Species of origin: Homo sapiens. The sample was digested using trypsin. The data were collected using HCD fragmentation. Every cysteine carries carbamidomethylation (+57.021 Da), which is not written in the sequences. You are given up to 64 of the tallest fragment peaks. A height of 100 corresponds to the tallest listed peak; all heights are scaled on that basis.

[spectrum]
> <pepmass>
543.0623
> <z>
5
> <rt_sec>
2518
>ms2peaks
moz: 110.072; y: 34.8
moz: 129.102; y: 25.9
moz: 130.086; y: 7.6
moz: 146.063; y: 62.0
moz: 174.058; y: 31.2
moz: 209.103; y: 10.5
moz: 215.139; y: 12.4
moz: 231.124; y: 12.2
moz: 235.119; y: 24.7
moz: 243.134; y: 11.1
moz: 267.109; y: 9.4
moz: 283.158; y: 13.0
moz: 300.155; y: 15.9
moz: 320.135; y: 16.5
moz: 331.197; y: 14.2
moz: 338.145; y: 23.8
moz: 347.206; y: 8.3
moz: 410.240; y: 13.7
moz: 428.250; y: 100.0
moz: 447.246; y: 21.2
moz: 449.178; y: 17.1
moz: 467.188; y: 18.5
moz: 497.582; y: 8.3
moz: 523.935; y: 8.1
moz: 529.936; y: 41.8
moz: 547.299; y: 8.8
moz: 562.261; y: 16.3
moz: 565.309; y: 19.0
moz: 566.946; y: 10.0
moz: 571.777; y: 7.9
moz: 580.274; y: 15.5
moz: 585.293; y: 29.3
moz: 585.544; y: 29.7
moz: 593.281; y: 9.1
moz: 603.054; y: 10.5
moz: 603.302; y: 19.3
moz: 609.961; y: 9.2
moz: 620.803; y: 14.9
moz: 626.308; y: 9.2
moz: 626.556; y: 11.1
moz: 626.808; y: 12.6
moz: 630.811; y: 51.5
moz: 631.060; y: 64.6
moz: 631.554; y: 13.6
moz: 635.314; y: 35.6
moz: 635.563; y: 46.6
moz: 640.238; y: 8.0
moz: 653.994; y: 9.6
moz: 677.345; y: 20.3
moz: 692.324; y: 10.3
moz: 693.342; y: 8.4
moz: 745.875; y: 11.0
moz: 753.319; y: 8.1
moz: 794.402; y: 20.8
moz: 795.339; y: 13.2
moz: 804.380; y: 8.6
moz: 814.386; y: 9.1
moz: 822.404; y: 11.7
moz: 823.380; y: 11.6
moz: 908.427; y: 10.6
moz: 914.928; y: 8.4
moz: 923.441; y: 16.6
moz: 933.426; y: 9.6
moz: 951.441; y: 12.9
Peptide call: (+42.01)-MEAHEIIEEPHITMDAEKHPPSK [99%]
Calculated mass: 2710.2731 Da
Protein: Protein FAM221B (FAM221B, A6H8Z2)
Protein's organism: Homo sapiens
Observed mass: 2710.275 Da
Peak identities: 110.072 is immonium H; 129.102 is y1-H2O; 130.086 is y1-NH3; 146.063 is a1; 174.058 is b1; 209.103 is internal AH; 215.139 is internal IT; 235.119 is internal PH; 243.134 is internal EI; 267.109 is internal HE; 283.158 is y5²⁺; 320.135 is internal EAH-H2O; 331.197 is y3; 338.145 is internal EAH; 347.206 is y6²⁺; 410.240 is y4-H2O; 428.250 is y4; 447.246 is y8²⁺; 467.188 is internal EAHE; 497.582 is y13³⁺; 529.936 is y14³⁺; 547.299 is y5-H2O; 565.309 is y5; 620.803 is y11²⁺; 640.238 is b5; 677.345 is y12²⁺; 745.875 is y13²⁺; 753.319 is b6; 794.402 is y14²⁺; 914.928 is y16-NH3²⁺; 923.441 is y16²⁺